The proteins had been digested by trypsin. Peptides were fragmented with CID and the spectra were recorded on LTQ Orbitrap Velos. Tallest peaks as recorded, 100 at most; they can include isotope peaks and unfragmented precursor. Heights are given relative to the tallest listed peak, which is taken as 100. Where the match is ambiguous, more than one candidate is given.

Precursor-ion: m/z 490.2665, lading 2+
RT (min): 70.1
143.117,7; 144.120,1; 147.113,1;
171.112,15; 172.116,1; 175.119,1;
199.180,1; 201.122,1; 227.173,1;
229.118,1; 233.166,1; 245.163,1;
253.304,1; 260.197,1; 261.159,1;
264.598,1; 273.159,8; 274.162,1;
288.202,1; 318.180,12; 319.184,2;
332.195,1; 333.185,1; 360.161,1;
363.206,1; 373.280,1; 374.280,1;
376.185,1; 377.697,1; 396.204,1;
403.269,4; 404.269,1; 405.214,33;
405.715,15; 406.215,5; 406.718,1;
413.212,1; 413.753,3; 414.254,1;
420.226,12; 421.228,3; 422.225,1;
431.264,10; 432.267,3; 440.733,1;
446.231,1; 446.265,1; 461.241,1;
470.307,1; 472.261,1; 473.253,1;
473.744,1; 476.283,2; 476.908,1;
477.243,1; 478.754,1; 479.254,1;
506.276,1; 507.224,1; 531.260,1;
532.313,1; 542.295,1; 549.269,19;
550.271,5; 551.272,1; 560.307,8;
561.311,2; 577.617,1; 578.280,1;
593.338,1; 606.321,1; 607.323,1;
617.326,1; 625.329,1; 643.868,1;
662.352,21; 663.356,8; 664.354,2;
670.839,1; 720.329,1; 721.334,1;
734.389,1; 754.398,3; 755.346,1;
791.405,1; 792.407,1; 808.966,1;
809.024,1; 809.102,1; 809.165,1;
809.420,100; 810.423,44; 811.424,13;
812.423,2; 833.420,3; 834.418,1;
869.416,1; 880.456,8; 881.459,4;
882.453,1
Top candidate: VAFLEGCLK [very strong]
Modified residues: none; Molecular formula: C45H74N10O12S; Calculated mass: 978.5208 Da; Mass error: -2.4 ppm; Backbone bonds with an ion: 8 of 8; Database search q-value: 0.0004; Precursor neutral mass: 978.518 Da; Stretches of unproven order: none
Assignments: 147.113 y1, 260.197 y2, 363.206 y3, 420.226 y4, 549.269 y5, 662.352 y6, 809.420 y7, 405.214 y7²⁺, 880.456 y8, 440.733 y8²⁺, 171.112 b2, 318.180 b3, 431.264 b4, 560.307 b5, 617.326 b6, 720.329 b7, 833.420 b8, 531.260 y5-H2O, 791.405 y7-H2O, 396.204 y7-H2O²⁺, 542.295 b5-H2O, 143.117 a2, 403.269 a4, 532.313 a5, 233.166 internal-FL-CO, 261.159 internal-FL, 332.195 internal-AFL, 461.241 internal-AFLE, 144.120 a2 M+1, 172.116 b2 M+1, 319.184 b3 M+1, 404.269 a4 M+1, 405.715 y7²⁺ M+1, 406.215 y7²⁺ M+2, 406.718 y7²⁺ M+3, 421.228 y4 M+1, 432.267 b4 M+1, 550.271 y5 M+1, 551.272 y5 M+2, 561.311 b5 M+1, 663.356 y6 M+1, 664.354 y6 M+2, 721.334 b7 M+1, 792.407 y7-H2O M+1, 810.423 y7 M+1, 811.424 y7 M+2, 812.423 y7 M+3, 834.418 b8 M+1, 881.459 y8 M+1